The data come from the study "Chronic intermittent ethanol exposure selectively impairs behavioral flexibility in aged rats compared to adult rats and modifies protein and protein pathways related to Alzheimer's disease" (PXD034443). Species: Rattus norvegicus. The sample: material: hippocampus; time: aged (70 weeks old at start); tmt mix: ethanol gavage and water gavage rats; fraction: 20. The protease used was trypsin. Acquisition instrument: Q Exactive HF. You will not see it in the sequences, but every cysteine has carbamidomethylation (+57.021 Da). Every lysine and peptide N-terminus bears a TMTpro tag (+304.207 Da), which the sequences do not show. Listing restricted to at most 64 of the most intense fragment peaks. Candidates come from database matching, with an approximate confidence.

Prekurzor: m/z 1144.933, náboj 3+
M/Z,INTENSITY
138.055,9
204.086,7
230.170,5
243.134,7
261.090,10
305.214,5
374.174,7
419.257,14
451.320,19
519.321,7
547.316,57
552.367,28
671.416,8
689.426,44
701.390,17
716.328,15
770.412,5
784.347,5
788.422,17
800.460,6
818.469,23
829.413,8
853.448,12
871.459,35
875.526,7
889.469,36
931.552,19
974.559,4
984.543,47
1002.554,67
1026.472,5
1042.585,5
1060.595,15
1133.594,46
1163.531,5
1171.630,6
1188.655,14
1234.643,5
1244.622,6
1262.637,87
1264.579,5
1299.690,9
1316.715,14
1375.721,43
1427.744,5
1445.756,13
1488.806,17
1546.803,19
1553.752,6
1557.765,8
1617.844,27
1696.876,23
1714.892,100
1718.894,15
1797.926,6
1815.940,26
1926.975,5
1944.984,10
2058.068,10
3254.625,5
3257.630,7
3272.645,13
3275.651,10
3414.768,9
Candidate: NQPGSTLMEILETPATEQQELEHTK
Match probability: 0.99
Also possible: none
Elemental formula: C135[13C]14H244N34[15N]4O51S
Calculated mass: 3431.7739 Da
Backbone bonds with an ion: 23 of 24
Protein match: IQ motif containing GTPase activating protein 2 (Iqgap2, A0A8I6AM38)
Stretches of unproven order: P3-G4
Peaks accounted for:
- y1, 451.320
- y2, 552.367
- y3, 689.426
- y4, 818.469
- y5, 931.552
- y6, 1060.595
- y7, 1188.655
- y8, 1316.715
- y9, 1445.756
- y10, 1546.803
- y12, 1714.892
- y14, 1944.984
- y15, 2058.068
- b1, 419.257
- b2, 547.316
- b4, 701.390
- b5, 788.422
- b6, 889.469
- b7, 1002.554
- b8, 1133.594
- b9, 1262.637
- b10, 1375.721
- b11, 1488.806
- b12, 1617.844
- b13, 1718.894
- b14, 1815.940
- y3-H2O, 671.416
- y4-H2O, 800.460
- y6-H2O, 1042.585
- y7-NH3, 1171.630
- y8-NH3, 1299.690
- y9-H2O, 1427.744
- y12-H2O, 1696.876
- y14-H2O, 1926.975
- b5-H2O, 770.412
- b6-H2O, 871.459
- b7-H2O, 984.543
- b9-H2O, 1244.622
- b14-H2O, 1797.926
- a2, 519.321
- a7, 974.559
- a9, 1234.643
- int. EI, 243.134
- int. ME, 261.090
- int. LME, 374.174
- intact tag, 305.214